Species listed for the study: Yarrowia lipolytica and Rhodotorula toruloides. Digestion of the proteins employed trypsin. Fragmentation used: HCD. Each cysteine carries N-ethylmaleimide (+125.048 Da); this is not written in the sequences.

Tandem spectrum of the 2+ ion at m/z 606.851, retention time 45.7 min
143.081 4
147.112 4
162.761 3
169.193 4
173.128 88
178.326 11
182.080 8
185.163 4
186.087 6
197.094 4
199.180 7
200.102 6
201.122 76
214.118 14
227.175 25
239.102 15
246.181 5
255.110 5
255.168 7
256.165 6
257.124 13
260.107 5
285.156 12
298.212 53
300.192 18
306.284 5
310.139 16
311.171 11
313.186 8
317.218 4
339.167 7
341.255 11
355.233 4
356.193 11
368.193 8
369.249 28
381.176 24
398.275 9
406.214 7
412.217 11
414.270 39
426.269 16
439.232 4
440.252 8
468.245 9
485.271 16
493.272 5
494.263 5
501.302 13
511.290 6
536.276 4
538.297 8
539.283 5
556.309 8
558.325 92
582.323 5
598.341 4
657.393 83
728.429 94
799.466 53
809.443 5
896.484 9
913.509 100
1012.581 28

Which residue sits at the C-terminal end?
It is lysine (K).

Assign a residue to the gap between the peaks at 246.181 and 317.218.
Observed 71.037, residue mass 71.037, matched to alanine (A).

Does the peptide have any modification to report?
Modifications to report: none.

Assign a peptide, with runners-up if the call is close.
1. SLVNAAVGSPAVK	high

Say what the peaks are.
y(1) at 147.112; y(2) at 246.181; y(3) at 317.218; y(4) at 414.270; y(5) at 501.302; y(6) at 558.325; y(7) at 657.393; y(8) at 728.429; y(9) at 799.466; y(10) at 913.509; y(11) at 1012.581; b(2) at 201.122; b(3) at 300.192; b(5) at 485.271; b(6) at 556.309; b(10) at 896.484; b(5)-NH3 at 468.245; b(6)-H2O at 538.297; b(6)-NH3 at 539.283; a(2) at 173.128; precursor-NH3(2+) at 598.341; int AA at 143.081; int NA at 186.087; int VN at 214.118; int NAA at 257.124; int VNA at 285.156; int VNAA at 356.193

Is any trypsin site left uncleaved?
No missed sites.

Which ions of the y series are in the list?
y1, y2, y3, y4, y5, y6, y7, y8, y9, y10 and y11.